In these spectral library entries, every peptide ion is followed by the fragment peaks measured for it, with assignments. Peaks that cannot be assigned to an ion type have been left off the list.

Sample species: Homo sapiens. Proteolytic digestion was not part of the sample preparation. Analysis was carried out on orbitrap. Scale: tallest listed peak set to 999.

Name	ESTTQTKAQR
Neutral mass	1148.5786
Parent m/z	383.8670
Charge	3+
ProductMz | rel_int | annotation
:--- | :--- | :---
84.045 | 676 | imm E-H2O
84.082 | 91 | imm K-NH3
101.072 | 87 | imm Q
102.056 | 223 | a1
175.107 | 59 | internal TT-CO
175.121 | 144 | y1
185.092 | 365 | internal TT-H2O
189.087 | 122 | a2
199.072 | 267 | b2-H2O
203.103 | 39 | internal TT
230.114 | 271 | internal TQ
230.149 | 35 | internal TK
251.658 | 51 | y4(2+)
302.183 | 343 | y5(2+)
303.176 | 57 | y2
357.207 | 724 | y6-H2O(2+)
357.701 | 948 | y6-NH3(2+)
366.212 | 102 | y6(2+)
374.215 | 999 | y3
458.257 | 53 | y8-H2O(2+)
467.260 | 548 | y8(2+)
502.311 | 401 | y4
510.778 | 43 | y9(2+)
603.357 | 940 | y5
731.417 | 273 | y6
814.452 | 453 | y7-H2O
END
Est. probability: 0.99

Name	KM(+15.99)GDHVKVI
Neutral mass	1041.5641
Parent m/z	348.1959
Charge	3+
ProductMz | rel_int | annotation
:--- | :--- | :---
84.082 | 868 | imm K-NH3
86.097 | 999 | imm L/I
110.072 | 148 | imm H
132.103 | 229 | y1
231.171 | 42 | y2
284.613 | 37 | b5-NH3(2+)
293.127 | 26 | b5(2+)
327.238 | 30 | internal VKV
342.521 | 66 | precursor-NH3(3+)
359.266 | 48 | y3
384.228 | 27 | y7(2+)
398.195 | 63 | b7-NH3(2+)
431.164 | 44 | b4-NH3
447.730 | 51 | b8-NH3(2+)
456.246 | 35 | b8(2+)
568.224 | 84 | b5-NH3
585.246 | 50 | b5
620.320 | 88 | b6-CH4SO
667.288 | 61 | b6-NH3
684.313 | 97 | b6
812.419 | 91 | b7
850.477 | 142 | y8-CH4SO
END
Est. probability: 0.99